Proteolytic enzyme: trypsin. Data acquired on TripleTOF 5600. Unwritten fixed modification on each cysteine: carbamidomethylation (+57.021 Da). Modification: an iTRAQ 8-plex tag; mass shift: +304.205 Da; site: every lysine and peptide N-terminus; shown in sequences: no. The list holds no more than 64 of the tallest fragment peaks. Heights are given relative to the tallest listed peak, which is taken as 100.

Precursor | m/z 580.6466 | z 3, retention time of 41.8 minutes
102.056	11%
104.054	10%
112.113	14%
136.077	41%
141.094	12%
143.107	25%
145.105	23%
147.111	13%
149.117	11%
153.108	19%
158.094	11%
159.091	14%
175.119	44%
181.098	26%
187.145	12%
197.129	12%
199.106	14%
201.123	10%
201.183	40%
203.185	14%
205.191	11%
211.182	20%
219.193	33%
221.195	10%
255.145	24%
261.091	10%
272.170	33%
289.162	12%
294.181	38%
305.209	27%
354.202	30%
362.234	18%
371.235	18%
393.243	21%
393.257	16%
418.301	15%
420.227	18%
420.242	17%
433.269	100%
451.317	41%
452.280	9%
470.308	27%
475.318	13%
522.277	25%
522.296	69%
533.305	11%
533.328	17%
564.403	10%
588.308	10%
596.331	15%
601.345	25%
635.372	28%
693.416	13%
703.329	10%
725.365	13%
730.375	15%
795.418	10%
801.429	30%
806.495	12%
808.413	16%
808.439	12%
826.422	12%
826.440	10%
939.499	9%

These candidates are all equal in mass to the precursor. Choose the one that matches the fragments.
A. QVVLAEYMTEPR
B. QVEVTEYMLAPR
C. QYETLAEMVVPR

C, peptide QYETLAEMVVPR. Matched b and y ions: 3 for A, 3 for B and 11 for C.

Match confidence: high
Labelled peaks: 102.06 is Imm-E, 104.05 is Imm-M, 136.08 is Imm-Y, 158.09 is y1-NH3, 175.12 is y1, 255.15 is y2-NH3, 272.17 is y2, 305.21 is intact tag, 371.24 is y3, 433.27 is b1, 470.31 is y4, 596.33 is b2, 601.35 is y5, 725.37 is b3, 730.38 is y6, 801.43 is y7, 808.41 is b4-H2O, 826.42 is b4, 939.50 is b5